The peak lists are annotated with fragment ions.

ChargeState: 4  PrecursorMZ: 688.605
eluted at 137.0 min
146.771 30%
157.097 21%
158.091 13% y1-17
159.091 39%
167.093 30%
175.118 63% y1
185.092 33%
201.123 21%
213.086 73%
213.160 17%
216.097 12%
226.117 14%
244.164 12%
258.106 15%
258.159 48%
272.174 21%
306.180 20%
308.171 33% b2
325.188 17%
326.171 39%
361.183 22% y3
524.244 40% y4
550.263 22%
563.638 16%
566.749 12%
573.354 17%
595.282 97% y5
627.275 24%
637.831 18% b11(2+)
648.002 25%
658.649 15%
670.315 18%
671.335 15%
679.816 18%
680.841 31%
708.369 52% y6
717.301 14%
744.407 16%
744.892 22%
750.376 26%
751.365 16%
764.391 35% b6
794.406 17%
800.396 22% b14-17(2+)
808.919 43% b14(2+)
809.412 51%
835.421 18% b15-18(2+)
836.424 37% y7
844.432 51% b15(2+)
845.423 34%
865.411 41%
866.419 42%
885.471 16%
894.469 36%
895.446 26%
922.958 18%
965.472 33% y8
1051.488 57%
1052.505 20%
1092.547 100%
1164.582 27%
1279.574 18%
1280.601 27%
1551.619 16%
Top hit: LH(cam)LDEVKPEGVVNEAVEQIAYADR - tentative, 50%; (cam)-LHLDEVKPEGVVNEAVEQIAYADR - doubtful, 20%
Too few site-determining ions to place the modification firmly.
Measured neutral mass: 2750.391 Da

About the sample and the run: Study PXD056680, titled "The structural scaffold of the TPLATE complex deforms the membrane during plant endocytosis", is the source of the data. Source species: Arabidopsis thaliana. The study determines the structure and flexibility of the plant TPLATE endocytic complex by integrative structural approaches including crosslinking mass spectrometry. Enzymatic digestion was performed using trypsin.